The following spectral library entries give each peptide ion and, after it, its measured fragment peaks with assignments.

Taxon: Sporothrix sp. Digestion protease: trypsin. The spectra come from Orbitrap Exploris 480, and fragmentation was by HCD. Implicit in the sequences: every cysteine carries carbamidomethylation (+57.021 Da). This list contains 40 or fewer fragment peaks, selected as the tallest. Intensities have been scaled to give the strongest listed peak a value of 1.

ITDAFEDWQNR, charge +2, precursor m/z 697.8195
120.0809 0.513 F immonium
129.0660 0.116
129.1024 0.415
136.0758 0.815
147.1129 0.121
155.0814 0.153
175.1192 0.182 y(1)
187.1444 0.238 a(2)
200.1032 0.179
205.0975 0.136
207.1129 0.103
215.1395 0.156 b(2)
217.0825 0.102
226.1193 0.150
244.1652 0.463
288.1176 0.100 internal TDA
288.2031 0.119
293.1127 0.166
304.1659 0.166
330.1661 0.103 b(3)
335.1719 0.174
549.8105 0.107
550.3150 0.135
598.3391 0.606
598.8397 1.000
603.2971 0.233 y(4)
673.3894 0.141
718.3283 0.192 y(5)
847.3651 0.216 y(6)
952.5130 0.175
953.5153 0.206
956.4470 0.110
994.4388 0.257 y(7)
1065.4746 0.157 y(8)
1098.6215 0.146
1099.6235 0.184
1180.5023 0.290 y(9)
1195.6705 0.249
1196.6725 0.448
1281.5424 0.133 y(10)
Confidence: almost certain

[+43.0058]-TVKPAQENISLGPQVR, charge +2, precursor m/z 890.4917
127.0865 0.046
129.1024 1.000
136.0760 0.026
145.0610 0.029 b(1)
156.5315 0.048
156.6429 0.032
173.1285 0.053 internal IS-CO
175.1191 0.058 y(1)
201.1234 0.030 internal IS
226.1190 0.102 b(2)-H2O
228.1709 0.100 internal VK
230.1141 0.049
244.1301 0.036 b(2)
297.1555 0.034 internal PAQ
314.1710 0.031
328.1327 0.040
372.2250 0.027 b(3)
426.1972 0.027 internal PAQE
457.1761 0.077
499.2997 0.034 y(4)
556.3212 0.114 y(5)
557.3321 0.024
653.3268 0.027 internal PAQENI
669.4100 0.038 y(6)
696.3694 0.023 y(13)-NH3++
704.8810 0.118 y(13)++
756.4385 0.134 y(7)
760.4284 0.031
768.9301 0.176 y(14)++
818.4645 0.025 y(15)++
868.9895 0.070
869.5000 0.092
873.4188 0.023
881.9789 0.045 p-NH3++
983.5662 0.096 y(9)
1112.6045 0.111 y(10)
1240.6647 0.075 y(11)
1311.7059 0.074 y(12)
1391.7435 0.047 y(13)-NH3
1408.7577 0.997 y(13)
Confidence: highly likely